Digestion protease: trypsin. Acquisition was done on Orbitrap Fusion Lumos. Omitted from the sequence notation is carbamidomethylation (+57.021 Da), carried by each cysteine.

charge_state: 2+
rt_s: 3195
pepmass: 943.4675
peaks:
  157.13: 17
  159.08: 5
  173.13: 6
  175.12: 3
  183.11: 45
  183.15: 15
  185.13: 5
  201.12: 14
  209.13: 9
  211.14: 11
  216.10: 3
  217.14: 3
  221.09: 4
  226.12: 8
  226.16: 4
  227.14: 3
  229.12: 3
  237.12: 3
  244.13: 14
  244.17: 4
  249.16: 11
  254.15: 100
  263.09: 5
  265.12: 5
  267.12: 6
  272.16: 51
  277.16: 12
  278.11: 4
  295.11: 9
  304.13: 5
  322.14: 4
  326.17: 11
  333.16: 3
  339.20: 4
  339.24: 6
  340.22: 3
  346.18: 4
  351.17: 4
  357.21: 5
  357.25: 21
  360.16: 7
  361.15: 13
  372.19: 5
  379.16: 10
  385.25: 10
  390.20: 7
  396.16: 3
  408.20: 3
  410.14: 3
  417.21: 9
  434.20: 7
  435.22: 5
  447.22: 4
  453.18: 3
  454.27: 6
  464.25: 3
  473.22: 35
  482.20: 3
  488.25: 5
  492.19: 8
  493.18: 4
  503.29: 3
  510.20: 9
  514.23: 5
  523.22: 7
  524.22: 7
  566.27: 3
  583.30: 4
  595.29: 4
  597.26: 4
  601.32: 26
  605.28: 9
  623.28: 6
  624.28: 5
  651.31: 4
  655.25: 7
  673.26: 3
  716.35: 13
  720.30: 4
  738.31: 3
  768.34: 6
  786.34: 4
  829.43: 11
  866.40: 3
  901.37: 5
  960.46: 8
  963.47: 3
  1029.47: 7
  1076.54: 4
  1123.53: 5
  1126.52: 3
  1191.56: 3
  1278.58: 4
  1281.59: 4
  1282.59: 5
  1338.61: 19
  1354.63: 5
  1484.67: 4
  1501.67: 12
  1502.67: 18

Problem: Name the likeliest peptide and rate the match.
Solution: {"LSAIYGGTYMLDKPIDE": 0.99}

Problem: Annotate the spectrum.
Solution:
ion	m/z
internal AI-CO	157.13
internal SA	159.08
a2	173.13
b2-H2O	183.11
internal PI-CO	183.15
internal AI	185.13
b2	201.12
internal PI	211.14
internal GGT	216.10
internal YG	221.09
internal KP	226.16
internal LD	229.12
internal TY-CO	237.12
internal DK	244.13
a3	244.17
internal IY-CO	249.16
b3-H2O	254.15
y2	263.09
internal TY	265.12
internal YM-CO	267.12
b3	272.16
internal IY	277.16
internal YGG	278.11
internal YM	295.11
internal GTY-H2O	304.13
internal GTY	322.14
internal PID	326.17
internal KPI	339.24
internal LDK	357.21
a4	357.25
internal MLD	360.16
internal YGGT	379.16
b4	385.25
internal TYM	396.16
internal YML	408.20
internal SAIY	435.22
internal GTYM	453.18
internal LDKP	454.27
y4	473.22
internal MLDK	488.25
internal YMLD	523.22
y5-H2O	583.30
y5	601.32
y6	716.35
y7	829.43
y8	960.46
y9	1123.53
y11	1281.59
y11 isotope	1282.59
y12	1338.61
y13-NH3	1484.67
y13	1501.67
y13 isotope	1502.67

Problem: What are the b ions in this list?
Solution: b2, b3 and b4.

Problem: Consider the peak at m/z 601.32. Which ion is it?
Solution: Peak at m/z 601.32, assigned y5: the last 5 residues (KPIDE), charge 1+.